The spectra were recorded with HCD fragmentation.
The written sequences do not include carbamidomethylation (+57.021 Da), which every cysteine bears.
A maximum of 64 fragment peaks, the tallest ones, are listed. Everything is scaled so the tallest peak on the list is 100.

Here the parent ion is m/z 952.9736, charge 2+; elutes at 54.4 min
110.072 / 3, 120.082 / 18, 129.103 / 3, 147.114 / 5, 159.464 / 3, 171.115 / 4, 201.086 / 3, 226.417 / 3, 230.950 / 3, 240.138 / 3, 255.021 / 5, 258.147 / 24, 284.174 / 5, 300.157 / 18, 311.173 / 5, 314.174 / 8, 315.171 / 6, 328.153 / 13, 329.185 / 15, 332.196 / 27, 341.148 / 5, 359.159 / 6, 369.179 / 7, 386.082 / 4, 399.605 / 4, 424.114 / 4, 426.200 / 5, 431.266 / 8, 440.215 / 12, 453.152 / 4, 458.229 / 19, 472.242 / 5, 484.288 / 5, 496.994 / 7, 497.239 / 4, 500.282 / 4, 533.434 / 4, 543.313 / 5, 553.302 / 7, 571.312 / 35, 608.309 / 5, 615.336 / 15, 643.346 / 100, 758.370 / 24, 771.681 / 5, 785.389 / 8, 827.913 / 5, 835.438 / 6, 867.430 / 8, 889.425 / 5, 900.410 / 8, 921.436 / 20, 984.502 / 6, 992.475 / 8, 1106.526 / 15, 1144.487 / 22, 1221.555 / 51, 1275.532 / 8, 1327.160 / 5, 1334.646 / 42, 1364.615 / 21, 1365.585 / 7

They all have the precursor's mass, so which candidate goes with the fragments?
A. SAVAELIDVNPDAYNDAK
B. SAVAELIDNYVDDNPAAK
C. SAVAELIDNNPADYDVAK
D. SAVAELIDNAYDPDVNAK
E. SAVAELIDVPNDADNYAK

The answer is SAVAELIDNAYDPDVNAK, option D. Matched b and y ions: 8 for A, 10 for B, 9 for C, 15 for D and 8 for E.

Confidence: secure
Peak labels: 147.114 [y1]; 332.196 [y3]; 431.266 [y4]; 643.346 [y6]; 758.370 [y7]; 921.436 [y8]; 992.475 [y9]; 1106.526 [y10]; 1221.555 [y11]; 1334.646 [y12]; 258.147 [b3]; 329.185 [b4]; 458.229 [b5]; 571.312 [b6]; 984.502 [b10]; 129.103 [y1-H2O]; 315.171 [y3-NH3]; 240.138 [b3-H2O]; 311.173 [b4-H2O]; 440.215 [b5-H2O]; 553.302 [b6-H2O]; 171.115 [internal AV]; 300.157 [internal VAE]; 314.174 [internal AEL]; 426.200 [internal PDVN]; 497.239 [internal PDVNA]